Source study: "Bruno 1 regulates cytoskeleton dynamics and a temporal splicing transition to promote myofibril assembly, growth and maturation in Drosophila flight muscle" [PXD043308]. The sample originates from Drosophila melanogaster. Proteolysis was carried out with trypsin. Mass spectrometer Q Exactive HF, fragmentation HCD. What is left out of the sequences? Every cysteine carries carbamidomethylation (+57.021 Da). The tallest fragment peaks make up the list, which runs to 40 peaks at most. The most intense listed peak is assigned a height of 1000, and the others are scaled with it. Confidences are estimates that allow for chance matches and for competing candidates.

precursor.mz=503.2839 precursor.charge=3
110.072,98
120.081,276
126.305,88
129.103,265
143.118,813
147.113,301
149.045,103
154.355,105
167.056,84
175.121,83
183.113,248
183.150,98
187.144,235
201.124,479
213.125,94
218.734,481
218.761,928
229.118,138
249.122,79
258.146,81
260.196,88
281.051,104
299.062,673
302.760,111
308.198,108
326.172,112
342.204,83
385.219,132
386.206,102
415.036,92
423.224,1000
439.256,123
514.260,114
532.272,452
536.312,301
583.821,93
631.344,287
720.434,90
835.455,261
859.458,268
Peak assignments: 147.113 [y1 +K]; 532.272 [y4 +EQQ]; 631.344 [y5 +V]; 859.458 [y7 +DL]; 583.821 [y10(2+) +PPI]; 229.118 [b2 +EV]; 342.204 [b3 +L]; 439.256 [b4 +P]; 536.312 [b5 +P]; 129.103 [y1-H2O]; 258.146 [y2-NH3]; 385.219 [y3-H2O]; 386.206 [y3-NH3]; 514.260 [y4-H2O]; 201.124 [a2]; 308.198 [int. LPP]; 326.172 [int. PID]; 423.224 [int. PPID]
Possible sequences:
#1 EVLPPIDLVEQQK - near certain, 99%
Chemical formula: C68H114N16O22
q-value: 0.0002
Source protein: NADH dehydrogenase [ubiquinone] 1 alpha subcomplex subunit 7 (ND-B14.5A, Q8SYB3)
Location: 65-77
Observed mass: 1506.830 Da